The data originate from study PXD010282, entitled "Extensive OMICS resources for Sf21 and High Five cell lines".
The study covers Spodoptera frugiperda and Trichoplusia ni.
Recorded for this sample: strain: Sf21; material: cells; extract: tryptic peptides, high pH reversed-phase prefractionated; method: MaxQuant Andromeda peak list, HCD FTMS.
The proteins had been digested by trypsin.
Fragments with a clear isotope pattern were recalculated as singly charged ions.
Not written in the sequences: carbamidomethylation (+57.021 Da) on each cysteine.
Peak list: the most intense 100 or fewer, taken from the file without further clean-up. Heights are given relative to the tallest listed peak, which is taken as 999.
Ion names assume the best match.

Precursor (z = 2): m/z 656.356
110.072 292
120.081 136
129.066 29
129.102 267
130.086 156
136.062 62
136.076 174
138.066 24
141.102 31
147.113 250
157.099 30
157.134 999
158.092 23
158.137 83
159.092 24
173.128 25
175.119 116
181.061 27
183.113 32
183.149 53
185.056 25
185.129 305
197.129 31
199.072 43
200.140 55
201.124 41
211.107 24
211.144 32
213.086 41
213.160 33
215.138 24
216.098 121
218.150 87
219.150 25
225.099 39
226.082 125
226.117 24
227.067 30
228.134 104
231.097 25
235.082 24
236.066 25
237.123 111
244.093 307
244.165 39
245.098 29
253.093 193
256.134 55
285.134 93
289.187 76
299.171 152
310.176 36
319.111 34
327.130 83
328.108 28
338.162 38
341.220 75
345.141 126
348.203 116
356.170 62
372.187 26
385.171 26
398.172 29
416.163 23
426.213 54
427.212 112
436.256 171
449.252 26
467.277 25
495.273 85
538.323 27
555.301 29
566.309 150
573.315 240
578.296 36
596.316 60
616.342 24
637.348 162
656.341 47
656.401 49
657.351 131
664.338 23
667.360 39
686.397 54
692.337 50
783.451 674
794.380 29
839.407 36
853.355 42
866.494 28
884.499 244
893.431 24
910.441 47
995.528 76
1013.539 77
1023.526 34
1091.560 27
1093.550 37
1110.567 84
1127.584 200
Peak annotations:
147.11	y1+ +K
218.15	y2+ +A
289.19	y3+ +A
436.26	y4+ +F
573.32	y5+ +H
686.40	y6+ +L
783.45	y7+ +P
884.50	y8+ +T
1013.54	y9+ +E
1127.58	y10+ +N
185.13	b2+ +AI
299.17	b3+ +N
1023.53	b9+
129.10	y1-H2O+
130.09	y1-NH3+
200.14	y2-H2O+
201.12	y2-NH3+
866.49	y8-H2O+
995.53	y9-H2O+
1110.57	y10-NH3+
157.13	a2+
183.15	internal PL-CO
211.14	internal PL
213.09	internal ET-H2O
216.10	internal NE-CO
226.08	internal NE-H2O
228.13	internal IN
231.10	internal ET
244.09	internal NE
285.13	internal HF
327.13	internal NET-H2O
345.14	internal NET
348.20	internal PLH
356.17	internal HFA
427.21	internal HFAA
449.25	internal TPLH
495.27	internal PLHF
566.31	internal PLHFA
637.35	internal PLHFAA
110.07	Imm-H
120.08	Imm-F
158.14	a2+ isotope
245.10	internal NE isotope
Top candidate: AINETPLHFAAK (near certain)
Elemental formula: C60H94N16O17 | Calculated mass: 1310.6983 Da | Intensity explained: 73% | Backbone bonds with an ion: 10 of 11 | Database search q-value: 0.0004 | Measured neutral mass: 1310.697 Da | Residues the ladder does not order: A1-I2